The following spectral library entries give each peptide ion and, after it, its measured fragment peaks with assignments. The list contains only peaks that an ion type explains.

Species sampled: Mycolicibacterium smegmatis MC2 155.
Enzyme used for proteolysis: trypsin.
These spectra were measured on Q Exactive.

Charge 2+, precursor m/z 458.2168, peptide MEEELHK
84.045		177 "Imm-E-H2O",
84.082		248 "Imm-K-NH3",
86.097		656 "Imm-L/I",
102.056		231 "Imm-E",
104.053		783 "Imm-M",
110.072		1000 "Imm-H",
129.103		251 "y1-H2O+",
130.087		150 "y1-NH3+",
147.113		202 "y1+",
233.096		281 "a2+",
261.091		113 "b2+",
266.161		141 "y2-H2O+",
284.172		180 "y2+"
Estimated confidence: 0.85

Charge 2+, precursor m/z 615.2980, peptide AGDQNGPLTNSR
86.097		590 "Imm-L/I",
101.072		410 "a2+",
112.087		146 "Imm-R-NH3",
127.087		140 "GP-CO internal",
129.066		287 "b2+",
155.081		243 "GP internal",
158.092		191 "y1-NH3+",
175.119		981 "y1+",
226.082		192 "b3-H2O+",
244.092		549 "b3+",
262.150		196 "y2+",
376.194		298 "y3+",
477.243		686 "y4+",
590.327		178 "y5+",
687.379		883 "y6+",
744.398		1000 "y7+",
841.412		193 "y8-NH3+",
858.446		562 "y8+"
Estimated confidence: 0.99

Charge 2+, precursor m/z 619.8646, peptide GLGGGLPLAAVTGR
86.097		877 "Imm-L/I",
143.118		281 "a2+",
171.113		119 "b2+",
175.119		198 "y1+",
183.150		149 "LP-CO internal",
211.142		74 "LP internal",
282.181		111 "PLA internal",
314.182		155 "a5+",
333.187		74 "y3+",
342.177		97 "b5+",
353.218		212 "PLAA internal",
437.251		84 "b6-H2O+",
503.294		77 "y5+",
574.331		171 "y6+",
784.468		1000 "y8+",
1068.618		105 "y12+"
Estimated confidence: 0.99